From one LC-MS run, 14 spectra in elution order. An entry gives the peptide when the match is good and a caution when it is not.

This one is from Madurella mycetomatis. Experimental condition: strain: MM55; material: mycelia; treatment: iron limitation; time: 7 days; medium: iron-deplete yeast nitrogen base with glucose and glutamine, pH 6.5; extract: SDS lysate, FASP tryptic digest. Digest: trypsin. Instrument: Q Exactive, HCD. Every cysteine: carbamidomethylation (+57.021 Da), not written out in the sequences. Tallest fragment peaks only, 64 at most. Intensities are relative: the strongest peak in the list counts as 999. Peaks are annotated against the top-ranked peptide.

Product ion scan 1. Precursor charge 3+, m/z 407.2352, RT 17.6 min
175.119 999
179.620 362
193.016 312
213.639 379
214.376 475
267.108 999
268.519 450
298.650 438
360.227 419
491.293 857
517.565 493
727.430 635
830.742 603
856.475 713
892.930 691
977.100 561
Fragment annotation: 175.12 y1+ +R; 491.29 y4+ +TSK; 727.43 y6+ +HV; 856.48 y7+ +E
Leading candidate: LLHEHVTSKR - 90%
Error: +0.4 ppm; Intensity explained: 34%; Protein match: Eukaryotic translation initiation factor 3 subunit A (TIF32, A0A175VX97); Residues: 60-69; Termini: one end was not made by the enzyme

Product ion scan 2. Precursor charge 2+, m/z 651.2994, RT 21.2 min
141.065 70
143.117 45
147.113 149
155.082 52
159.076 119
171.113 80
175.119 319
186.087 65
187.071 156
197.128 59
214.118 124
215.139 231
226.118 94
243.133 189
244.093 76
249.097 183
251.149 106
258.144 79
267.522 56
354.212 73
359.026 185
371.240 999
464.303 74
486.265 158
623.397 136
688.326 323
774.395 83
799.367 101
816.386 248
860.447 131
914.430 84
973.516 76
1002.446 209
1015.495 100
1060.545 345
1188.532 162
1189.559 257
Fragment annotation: 175.12 y1+ +R; 371.24 y3+ +PV; 486.27 y4+ +D; 688.33 y6+ +SD; 816.39 y7+ +Q; 1002.45 y9+ +GE; 171.11 b2+ +LG; 354.21 y3-NH3+; 799.37 y7-NH3+; 143.12 a2+; 159.08 int. GE-CO; 187.07 int. GE; 197.13 int. PV; 244.09 int. GEG
Leading candidate: LGEGEQSDDPVR - 99%
Error: -4.1 ppm; Intensity explained: 49%; Protein match: 2,3-bisphosphoglycerate-independent phosphoglycerate mutase (MMYC01_206046, A0A175VZ47); Residues: 212-223; Termini: one end was not made by the enzyme

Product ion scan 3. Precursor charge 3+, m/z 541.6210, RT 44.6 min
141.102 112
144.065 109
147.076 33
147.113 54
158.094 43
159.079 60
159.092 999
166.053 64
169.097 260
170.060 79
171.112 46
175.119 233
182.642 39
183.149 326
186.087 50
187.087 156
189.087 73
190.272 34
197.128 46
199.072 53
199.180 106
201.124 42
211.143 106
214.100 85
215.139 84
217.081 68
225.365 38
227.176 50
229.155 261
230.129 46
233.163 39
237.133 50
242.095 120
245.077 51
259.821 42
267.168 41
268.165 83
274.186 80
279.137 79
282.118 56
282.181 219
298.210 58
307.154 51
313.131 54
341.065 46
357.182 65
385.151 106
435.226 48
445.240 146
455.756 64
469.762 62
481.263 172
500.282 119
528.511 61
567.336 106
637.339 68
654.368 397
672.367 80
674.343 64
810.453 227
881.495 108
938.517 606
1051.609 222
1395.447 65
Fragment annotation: 175.12 y1+ +R; 274.19 y2+ +V; 567.34 y5+ +GHV; 654.37 y6+ +S; 810.45 y8+ +GV; 881.50 y9+ +A; 938.52 y10+ +G; 469.76 y10++; 1051.61 y11+ +L; 217.08 b2+ +DT; 158.09 y1-NH3+; 637.34 y6-NH3+; 199.07 b2-H2O+; 385.15 b3-H2O+; 189.09 a2+; 141.10 int. AP-CO; 169.10 int. AP; 171.11 int. LG; 183.15 int. PL-CO; 186.09 int. GAG; 211.14 int. PL; 237.13 int. HV; 268.17 int. PLG; 282.12 int. SGH; 282.18 int. APL; 159.09 immonium W
Leading candidate: DTWAPLGAGVSGHVVR picked at isotope +1 - 99%
Intensity explained: 63%; Protein match: Bud site selection protein RAX2 (MMYC01_206495, A0A175W3Z0); Residues: 682-697

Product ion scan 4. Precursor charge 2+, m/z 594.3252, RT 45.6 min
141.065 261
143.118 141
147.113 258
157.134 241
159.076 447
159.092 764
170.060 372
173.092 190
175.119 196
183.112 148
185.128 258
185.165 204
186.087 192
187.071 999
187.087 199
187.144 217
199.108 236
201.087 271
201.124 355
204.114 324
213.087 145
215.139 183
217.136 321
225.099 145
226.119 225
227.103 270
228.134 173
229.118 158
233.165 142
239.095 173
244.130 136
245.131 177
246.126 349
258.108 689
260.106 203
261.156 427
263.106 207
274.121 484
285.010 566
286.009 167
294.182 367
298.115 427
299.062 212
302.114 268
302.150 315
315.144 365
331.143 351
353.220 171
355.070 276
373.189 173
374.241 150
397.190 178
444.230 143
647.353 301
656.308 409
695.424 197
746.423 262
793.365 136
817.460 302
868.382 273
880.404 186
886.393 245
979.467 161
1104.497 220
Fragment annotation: 147.11 y1+ +K; 261.16 y2+ +N; 374.24 y3+ +L; 647.35 y5+ +CI; 746.42 y6+ +V; 817.46 y7+ +A; 187.07 b2+ +GE; 258.11 b3+ +A; 244.13 y2-NH3+; 159.08 a2+; 331.14 int. AVC; 373.19 int. VCI; 444.23 int. LAVC
Leading candidate: GEALAVCILNK - 99%
Error: -1.8 ppm; Intensity explained: 26%; Protein match: Heat shock protein 60 (MMYC01_201385, A0A175WCI9); Residues: 282-292; Termini: one end was not made by the enzyme

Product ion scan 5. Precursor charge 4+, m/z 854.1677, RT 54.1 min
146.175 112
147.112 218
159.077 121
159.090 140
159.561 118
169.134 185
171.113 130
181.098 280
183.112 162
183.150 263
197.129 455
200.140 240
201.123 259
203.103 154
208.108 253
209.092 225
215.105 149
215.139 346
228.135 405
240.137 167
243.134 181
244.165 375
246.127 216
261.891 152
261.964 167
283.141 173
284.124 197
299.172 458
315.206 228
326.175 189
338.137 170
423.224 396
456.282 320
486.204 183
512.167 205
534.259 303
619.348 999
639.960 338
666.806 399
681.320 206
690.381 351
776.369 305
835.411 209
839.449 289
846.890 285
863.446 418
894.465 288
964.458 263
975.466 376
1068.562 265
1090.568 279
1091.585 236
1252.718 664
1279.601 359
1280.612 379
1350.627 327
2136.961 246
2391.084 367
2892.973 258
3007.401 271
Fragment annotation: 147.11 y1+ +K; 423.22 y3+ +FE; 619.35 y5+ +PV; 690.38 y6+ +A; 894.47 y8+ +GF; 1350.63 b12+; 846.89 b16++; 2391.08 b23+; 964.46 b28+++; 208.11 b2-H2O+; 209.09 b2-NH3+; 338.14 b3-NH3+; 975.47 b9-H2O+; 666.81 b12-H2O++; 1279.60 b25-H2O++; 228.14 int. GAV; 284.12 int. EPG
Leading candidate: QPEPGENQIHYGAVDGKDVVAADQGFAPVFEK picked at isotope +1 - 85%
Intensity explained: 35%; Protein match: Clustered mitochondria protein homolog (CLU1, A0A175VY37); Residues: 487-518

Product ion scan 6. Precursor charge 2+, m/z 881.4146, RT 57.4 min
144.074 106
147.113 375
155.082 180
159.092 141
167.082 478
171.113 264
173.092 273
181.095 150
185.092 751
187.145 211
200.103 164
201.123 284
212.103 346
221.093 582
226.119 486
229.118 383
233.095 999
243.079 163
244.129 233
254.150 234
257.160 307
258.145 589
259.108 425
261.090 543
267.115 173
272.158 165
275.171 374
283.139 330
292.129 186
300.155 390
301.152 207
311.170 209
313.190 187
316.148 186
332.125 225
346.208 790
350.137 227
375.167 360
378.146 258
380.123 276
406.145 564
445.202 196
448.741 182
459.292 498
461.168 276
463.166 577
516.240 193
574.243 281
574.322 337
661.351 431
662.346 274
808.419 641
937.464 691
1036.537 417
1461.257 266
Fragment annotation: 147.11 y1+ +K; 275.17 y2+ +Q; 346.21 y3+ +A; 459.29 y4+ +L; 574.32 y5+ +D; 661.35 y6+ +S; 808.42 y7+ +F; 937.46 y8+ +E; 1036.54 y9+ +V; 261.09 b2+ +EM; 257.16 y2-H2O+; 258.15 y2-NH3+; 243.08 b2-H2O+; 406.15 b3-H2O+; 463.17 b4-H2O+; 233.10 a2+; 155.08 int. AT-H2O; 171.11 int. AV; 173.09 int. AT; 200.10 int. AQ; 201.12 int. VE-CO; 221.09 int. YG; 226.12 int. ATA-H2O; 229.12 int. VE; 244.13 int. ATA; 254.15 int. TAV-H2O; 272.16 int. TAV; 292.13 int. YGA; 300.16 int. AVE; 301.15 int. GATA; 313.19 int. LAQ; 316.15 int. SDL; 332.13 int. FSD-H2O; 350.14 int. FSD
Leading candidate: EMYGATAVEFSDLAQK picked at isotope +2 - 99%
Intensity explained: 69%; Protein match: C-1-tetrahydrofolate synthase, cytoplasmic (MMYC01_207538, A0A175VYW0); Residues: 836-851

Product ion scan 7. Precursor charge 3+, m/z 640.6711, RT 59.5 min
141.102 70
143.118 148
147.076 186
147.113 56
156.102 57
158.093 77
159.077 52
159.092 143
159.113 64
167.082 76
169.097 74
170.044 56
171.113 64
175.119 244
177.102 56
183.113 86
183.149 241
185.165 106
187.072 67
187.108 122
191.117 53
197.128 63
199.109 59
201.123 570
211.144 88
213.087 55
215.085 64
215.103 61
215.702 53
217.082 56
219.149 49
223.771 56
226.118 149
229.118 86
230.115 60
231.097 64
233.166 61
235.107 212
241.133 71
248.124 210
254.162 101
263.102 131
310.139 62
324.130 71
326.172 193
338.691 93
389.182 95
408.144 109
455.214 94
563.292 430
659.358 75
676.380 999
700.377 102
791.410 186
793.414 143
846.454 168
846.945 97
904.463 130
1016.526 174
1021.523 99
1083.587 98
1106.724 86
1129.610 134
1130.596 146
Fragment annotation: 175.12 y1+ +R; 846.45 y15++; 229.12 b2+ +DI; 326.17 b3+ +P; 676.38 b6+ +RPP; 338.69 b6++; 791.41 b7+ +D; 1016.53 b9+ +PQ; 1129.61 b10+ +L; 158.09 y1-NH3+; 659.36 b6-NH3+; 201.12 a2+; 226.12 int. PAG; 310.14 int. PPD; 389.18 int. PAGY; 563.29 int. PRPPD
Leading candidate: DIPRPPDPQLDPAGYLR - 85%
Error: +0.7 ppm; Intensity explained: 46%; Protein match: Uracil catabolism protein 4 (MMYC01_209440, A0A175VRQ6); Residues: 80-96; Termini: one end was not made by the enzyme

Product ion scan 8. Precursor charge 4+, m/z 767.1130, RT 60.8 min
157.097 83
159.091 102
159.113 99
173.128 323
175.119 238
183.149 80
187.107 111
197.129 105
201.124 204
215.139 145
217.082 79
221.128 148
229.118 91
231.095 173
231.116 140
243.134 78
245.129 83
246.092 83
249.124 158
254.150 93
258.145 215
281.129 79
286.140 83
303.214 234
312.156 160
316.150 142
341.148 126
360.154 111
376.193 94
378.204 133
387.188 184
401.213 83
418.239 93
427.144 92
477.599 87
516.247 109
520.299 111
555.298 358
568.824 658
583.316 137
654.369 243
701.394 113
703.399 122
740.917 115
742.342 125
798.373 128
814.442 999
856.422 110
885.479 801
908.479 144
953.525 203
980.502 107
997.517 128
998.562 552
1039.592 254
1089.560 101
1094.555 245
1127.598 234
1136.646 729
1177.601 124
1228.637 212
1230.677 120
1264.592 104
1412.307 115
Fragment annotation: 303.21 y2+ +RK; 418.24 y3+ +D; 555.30 y4+ +H; 654.37 y5+ +V; 953.53 y7+ +WL; 742.34 y12++; 201.12 b2+ +SL; 258.15 b3+ +G; 401.21 y3-NH3+; 583.32 b6-H2O+; 173.13 a2+; 159.09 immonium W
Leading candidate: SLGLTEISSGDYMVQDDNGEWLVHDRK picked at isotope +1 - 90%
Intensity explained: 19%; Protein match: Tricalbin-3 (MMYC01_204335, A0A175W961); Residues: 810-836

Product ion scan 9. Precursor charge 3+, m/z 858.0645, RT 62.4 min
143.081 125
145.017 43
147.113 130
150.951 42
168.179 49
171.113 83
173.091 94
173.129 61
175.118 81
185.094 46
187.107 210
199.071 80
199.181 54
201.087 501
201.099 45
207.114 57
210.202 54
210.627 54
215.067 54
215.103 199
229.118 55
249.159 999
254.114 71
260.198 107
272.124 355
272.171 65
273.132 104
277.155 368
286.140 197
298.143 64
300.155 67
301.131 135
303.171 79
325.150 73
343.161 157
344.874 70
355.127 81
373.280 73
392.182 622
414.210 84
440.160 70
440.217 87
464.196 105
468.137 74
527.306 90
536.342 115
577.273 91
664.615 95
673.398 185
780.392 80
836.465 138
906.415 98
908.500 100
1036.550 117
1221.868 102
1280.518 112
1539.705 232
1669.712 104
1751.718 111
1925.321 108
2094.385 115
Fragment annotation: 147.11 y1+ +K; 260.20 y2+ +I; 373.28 y3+ +L; 536.34 y4+ +Y; 673.40 y5+ +H; 836.47 y6+ +Y; 1036.55 y8+ +EA; 1539.71 y13+; 277.16 b2+ +YI; 392.18 b3+ +D; 249.16 a2+; 254.11 int. AEA-H2O; 272.12 int. AEA; 286.14 int. DVA; 300.16 int. VAE; 343.16 int. AEAA; 414.21 int. HYL; 464.20 int. YHY; 577.27 int. YHYL
Leading candidate: YIDVAEAAAESGDDEEAYHYLIK - 90%
Error: +2.5 ppm; Intensity explained: 51%; Protein match: Eukaryotic translation initiation factor 3 subunit M (MMYC01_205045, A0A175W2W9); Residues: 275-297; Termini: one end was not made by the enzyme

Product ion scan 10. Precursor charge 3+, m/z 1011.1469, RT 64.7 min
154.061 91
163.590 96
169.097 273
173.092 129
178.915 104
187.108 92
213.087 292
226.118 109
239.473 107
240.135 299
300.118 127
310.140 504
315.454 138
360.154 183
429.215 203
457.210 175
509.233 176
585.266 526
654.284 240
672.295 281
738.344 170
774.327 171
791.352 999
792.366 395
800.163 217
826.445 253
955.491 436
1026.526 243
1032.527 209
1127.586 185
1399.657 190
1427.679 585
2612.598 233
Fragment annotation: 791.35 y7+; 826.45 b7+; 955.49 b8+ +E; 1026.53 b9+ +A; 1427.68 b13+; 774.33 y7-NH3+; 240.14 int. PAA; 310.14 int. PPD; 360.15 int. PDF; 457.21 int. PPDF; 509.23 int. IEHE; 585.27 int. PPDFQ; 672.30 int. PPDFQS
Leading candidate: IGLYIEHEATN(deam)GQPAATESVASPPDFQST - 55%

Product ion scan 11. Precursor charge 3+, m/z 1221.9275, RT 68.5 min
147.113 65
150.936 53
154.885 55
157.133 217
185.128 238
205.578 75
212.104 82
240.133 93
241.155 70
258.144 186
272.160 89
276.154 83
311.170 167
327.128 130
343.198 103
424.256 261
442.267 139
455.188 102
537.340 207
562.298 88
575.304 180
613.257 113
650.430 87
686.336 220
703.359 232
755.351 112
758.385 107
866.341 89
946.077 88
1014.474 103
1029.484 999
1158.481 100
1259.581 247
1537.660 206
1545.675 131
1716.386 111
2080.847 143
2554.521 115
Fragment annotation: 147.11 y1+ +K; 276.15 y2+ +E; 575.30 y5+ +GEI; 703.36 y6+ +Q; 1029.48 y9+ +PND; 1259.58 y11+ +TE; 1537.66 y13+ +YD; 185.13 b2+ +AL; 442.27 b5+ +VGT; 258.14 y2-H2O+; 686.34 y6-NH3+; 1545.68 y27-NH3++; 424.26 b5-H2O+; 537.34 b6-H2O+; 650.43 b7-H2O+; 157.13 a2+; 212.10 int. PN; 272.16 int. GTI; 327.13 int. PND; 455.19 int. PNDQ
Leading candidate: ALVGTILTVDEAKELAEQNEYDTEPNDQGEIEK picked at isotope +2 - 90%
Intensity explained: 70%; Protein match: quinol--cytochrome-c reductase (MMYC01_202821, A0A175W7Q4); Residues: 124-156

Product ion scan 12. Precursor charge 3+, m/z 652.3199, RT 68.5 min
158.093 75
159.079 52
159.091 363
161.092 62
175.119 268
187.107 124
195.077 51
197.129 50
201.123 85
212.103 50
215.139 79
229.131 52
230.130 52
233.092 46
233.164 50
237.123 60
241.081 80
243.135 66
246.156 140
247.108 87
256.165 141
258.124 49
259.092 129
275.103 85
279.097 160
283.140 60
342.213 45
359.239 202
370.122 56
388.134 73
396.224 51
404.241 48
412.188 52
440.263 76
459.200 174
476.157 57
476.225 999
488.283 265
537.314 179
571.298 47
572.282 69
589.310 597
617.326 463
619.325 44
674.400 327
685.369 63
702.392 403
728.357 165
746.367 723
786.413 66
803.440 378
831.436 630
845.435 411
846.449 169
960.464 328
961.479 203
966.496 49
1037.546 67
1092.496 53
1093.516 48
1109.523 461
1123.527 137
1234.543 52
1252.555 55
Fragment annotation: 175.12 y1+ +R; 246.16 y2+ +A; 359.24 y3+ +I; 488.28 y4+ +E; 617.33 y5+ +E; 746.37 y6+ +E; 845.44 y7+ +V; 960.46 y8+ +D; 1123.53 y9+ +Y; 476.23 b4+; 589.31 b5+ +L; 702.39 b6+ +L; 831.44 b7+ +E; 1109.52 b9+ +YD; 158.09 y1-NH3+; 229.13 y2-NH3+; 342.21 y3-NH3+; 728.36 y6-H2O+; 459.20 b4-NH3+; 571.30 b5-H2O+; 572.28 b5-NH3+; 685.37 b6-NH3+; 1092.50 b9-NH3+; 674.40 a6+; 803.44 a7+; 215.14 int. LE-CO; 241.08 int. EE-H2O; 243.14 int. LE; 259.09 int. EE; 279.10 int. YD; 370.12 int. EEE-H2O; 388.13 int. EEE
Leading candidate: RFGDLLEYDVEEEIAR picked at isotope +1 - 90%
Intensity explained: 75%; Protein match: Adenylosuccinate synthetase (MMYC01_203064, A0A175W7W3); Residues: 171-186

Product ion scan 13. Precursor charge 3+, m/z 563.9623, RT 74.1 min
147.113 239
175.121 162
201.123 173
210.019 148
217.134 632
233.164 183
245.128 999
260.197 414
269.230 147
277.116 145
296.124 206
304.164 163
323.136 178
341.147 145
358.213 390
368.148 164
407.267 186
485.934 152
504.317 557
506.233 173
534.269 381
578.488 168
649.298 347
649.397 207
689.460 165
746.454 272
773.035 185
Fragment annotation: 147.11 y1+ +K; 260.20 y2+ +I; 407.27 y3+ +F; 504.32 y4+ +P; 746.45 y6+ +EL; 649.30 b5+; 341.15 b3-NH3+; 358.21 int. LPF
Leading candidate: NDKYQFFELPFIK picked at isotope +1 - 99%
Intensity explained: 35%; Protein match: General negative regulator of transcription subunit 1 (MMYC01_209774, A0A175VRD1); Residues: 2150-2162

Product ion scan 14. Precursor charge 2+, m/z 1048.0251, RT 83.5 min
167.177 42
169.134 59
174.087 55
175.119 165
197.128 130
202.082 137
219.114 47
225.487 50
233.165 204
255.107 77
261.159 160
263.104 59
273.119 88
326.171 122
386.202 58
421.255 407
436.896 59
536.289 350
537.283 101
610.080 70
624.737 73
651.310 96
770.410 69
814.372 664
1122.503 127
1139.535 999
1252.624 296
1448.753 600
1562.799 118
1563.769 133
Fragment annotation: 175.12 y1+ +R; 421.26 y3+ +FV; 536.29 y4+ +D; 651.31 y5+ +D; 814.37 y6+ +Y; 1139.54 y9+ +PLD; 1252.62 y10+ +L; 1448.75 y12+ +PV; 1562.80 y13+ +N; 261.16 b2+ +FL; 1122.50 y9-NH3+; 233.17 a2+; 169.13 int. PV-CO; 174.09 int. NS-CO; 197.13 int. PV; 202.08 int. NS; 255.11 int. NSA-H2O; 263.10 int. DF; 273.12 int. NSA; 326.17 int. PLD; 386.20 int. LNSA
Leading candidate: FLNSANPVLPLDYDDFVR - 99%
Error: -3.1 ppm; Intensity explained: 89%; Protein match: Glycogen [starch] synthase (MMYC01_201455, A0A175WCW0); Residues: 473-490; Termini: one end was not made by the enzyme